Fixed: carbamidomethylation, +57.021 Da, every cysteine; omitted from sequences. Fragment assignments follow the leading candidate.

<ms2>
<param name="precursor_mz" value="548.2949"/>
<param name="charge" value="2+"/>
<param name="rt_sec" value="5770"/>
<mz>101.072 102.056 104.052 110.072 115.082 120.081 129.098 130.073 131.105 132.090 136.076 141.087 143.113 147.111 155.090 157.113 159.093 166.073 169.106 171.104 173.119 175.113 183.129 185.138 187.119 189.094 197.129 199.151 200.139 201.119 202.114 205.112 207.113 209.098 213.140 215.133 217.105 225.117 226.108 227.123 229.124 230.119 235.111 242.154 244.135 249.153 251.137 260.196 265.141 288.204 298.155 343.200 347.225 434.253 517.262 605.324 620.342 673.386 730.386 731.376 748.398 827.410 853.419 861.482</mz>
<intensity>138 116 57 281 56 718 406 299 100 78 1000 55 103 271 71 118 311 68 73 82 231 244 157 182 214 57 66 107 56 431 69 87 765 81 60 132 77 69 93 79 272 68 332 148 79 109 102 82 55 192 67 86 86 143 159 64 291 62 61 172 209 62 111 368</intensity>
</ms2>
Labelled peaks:
136.076  imm. Y
207.113  a2
861.482  y7
235.111  b2
159.093  imm. W
620.342  y5
147.111  y1
748.398  y6
731.376  y6-NH3
434.253  y4
101.072  imm. Q
347.225  y3
260.196  y2
730.386  y6-H2O
Assignment: AYLQWSSLK (high, 99%)
PTMs: none; Formula: C52H78N12O14; Precursor error: -0.7 ppm; Backbone bonds with an ion: 7 of 8; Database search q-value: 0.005; Termini: one end was not made by the enzyme

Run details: Organism: Homo sapiens. Protease for the digest: trypsin. Analysis was carried out on Q Exactive.